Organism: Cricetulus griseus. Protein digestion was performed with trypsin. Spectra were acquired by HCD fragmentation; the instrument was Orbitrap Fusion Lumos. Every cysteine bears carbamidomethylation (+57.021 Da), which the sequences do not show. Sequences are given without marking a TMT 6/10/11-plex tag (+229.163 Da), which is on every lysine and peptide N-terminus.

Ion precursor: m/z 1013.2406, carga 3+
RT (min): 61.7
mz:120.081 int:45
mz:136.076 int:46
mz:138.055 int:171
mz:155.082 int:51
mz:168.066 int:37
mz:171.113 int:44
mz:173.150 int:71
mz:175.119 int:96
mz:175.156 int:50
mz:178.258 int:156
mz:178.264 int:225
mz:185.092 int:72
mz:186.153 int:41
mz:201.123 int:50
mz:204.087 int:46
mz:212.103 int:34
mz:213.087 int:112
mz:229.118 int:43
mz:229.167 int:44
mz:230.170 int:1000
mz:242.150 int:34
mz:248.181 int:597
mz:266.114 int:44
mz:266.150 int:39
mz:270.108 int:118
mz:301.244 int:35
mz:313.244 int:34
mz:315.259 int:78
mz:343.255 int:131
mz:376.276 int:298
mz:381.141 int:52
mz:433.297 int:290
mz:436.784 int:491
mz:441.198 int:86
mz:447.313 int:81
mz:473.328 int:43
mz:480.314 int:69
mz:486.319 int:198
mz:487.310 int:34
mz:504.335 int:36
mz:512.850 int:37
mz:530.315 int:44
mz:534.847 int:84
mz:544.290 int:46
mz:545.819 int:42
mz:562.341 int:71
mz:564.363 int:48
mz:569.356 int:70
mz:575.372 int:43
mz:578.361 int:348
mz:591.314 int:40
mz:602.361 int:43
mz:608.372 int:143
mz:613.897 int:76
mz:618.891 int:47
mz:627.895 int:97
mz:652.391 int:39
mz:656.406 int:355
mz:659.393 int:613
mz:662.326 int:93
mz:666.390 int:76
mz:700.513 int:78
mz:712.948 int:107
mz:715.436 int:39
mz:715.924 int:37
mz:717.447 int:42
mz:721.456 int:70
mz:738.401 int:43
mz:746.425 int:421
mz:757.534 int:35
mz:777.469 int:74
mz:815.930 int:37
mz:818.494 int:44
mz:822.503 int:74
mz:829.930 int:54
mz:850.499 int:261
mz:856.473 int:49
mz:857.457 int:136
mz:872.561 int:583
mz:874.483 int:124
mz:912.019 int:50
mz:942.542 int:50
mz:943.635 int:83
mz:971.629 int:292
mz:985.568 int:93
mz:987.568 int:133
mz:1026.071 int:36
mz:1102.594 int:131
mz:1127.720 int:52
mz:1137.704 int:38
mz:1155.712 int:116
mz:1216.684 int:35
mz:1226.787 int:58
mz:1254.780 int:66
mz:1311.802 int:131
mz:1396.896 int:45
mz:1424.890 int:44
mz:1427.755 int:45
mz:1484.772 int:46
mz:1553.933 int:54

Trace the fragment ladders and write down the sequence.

The uncharged mass of the precursor at m/z 1013.2406 (3+) is 3036.700 Da.

y ladder, starting at 19.018 for water plus a proton, read from the C-terminus:
y1 376.276: +357.258 = K(+229.16)
y2 433.297: +57.021 = G
y3 562.341: +129.044 = E
y4 659.393: +97.052 = P
y5 746.425: +87.032 = S
y6 874.483: +128.058 = Q
y7 987.568: +113.085 = L/I
y8 1102.594: +115.026 = D
y 1427.755: +325.161 = a stretch that the mass alone does not identify
y 1484.772: +57.017 = G
Remainder from the last y ion to MH+: 1552.94 = a stretch that the mass alone does not identify

From a start of one proton (1.007), the b ions read from the N-terminal end:
b1 343.255: +342.248 = L/I with the terminal +229.16
b2 700.513: +357.258 = K(+229.16)
b3 757.534: +57.021 = G
b4 872.561: +115.027 = D
b5 971.629: +99.068 = V
b7 1155.712: +184.083 = perhaps P + S (order unknown)
b8 1254.780: +99.068 = V
b9 1311.802: +57.022 = G
b10 1424.890: +113.088 = L/I
b11 1553.933: +129.043 = E

What the steps support is LKGDV[184.083]VGLEG[325.161]DLQSPEGK; they leave the rest open. L = Leu or Ile.

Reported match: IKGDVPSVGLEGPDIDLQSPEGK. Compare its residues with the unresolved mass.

184.083 Da is PS, whose residues add up to 184.085.
325.161 Da is PDI, whose residues add up to 325.164.
Total: 3036.695 Da calculated, 3036.700 Da from the precursor.

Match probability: 99%
Fragment assignments:
internal GP 155.082
internal GL 171.113
internal PS 185.092
internal DI-CO 201.123
internal PD 213.087
internal DI 229.118
cleaved tag 230.170
internal LQ 242.150
internal GPD 270.108
a1 315.259
b1 343.255
y1 376.276
y2 433.297
b4^2+ 436.784
internal PDID 441.198
b5^2+ 486.319
internal KGD 530.315
b6^2+ 534.847
y3 562.341
b7-H2O^2+ 569.356
b7^2+ 578.361
b8-H2O^2+ 618.891
b8^2+ 627.895
b9^2+ 656.406
y4 659.393
b2 700.513
b10^2+ 712.948
y5 746.425
b3 757.534
b11^2+ 777.469
y6-H2O 856.473
y6-NH3 857.457
b4 872.561
y6 874.483
b14^2+ 912.019
a5 943.635
b5 971.629
y7 987.568
b16^2+ 1026.071
y8 1102.594
a7 1127.720
b7-H2O 1137.704
b7 1155.712
a8 1226.787
b8 1254.780
b9 1311.802
a10 1396.896
b10 1424.890
y11 1427.755
y12 1484.772
b11 1553.933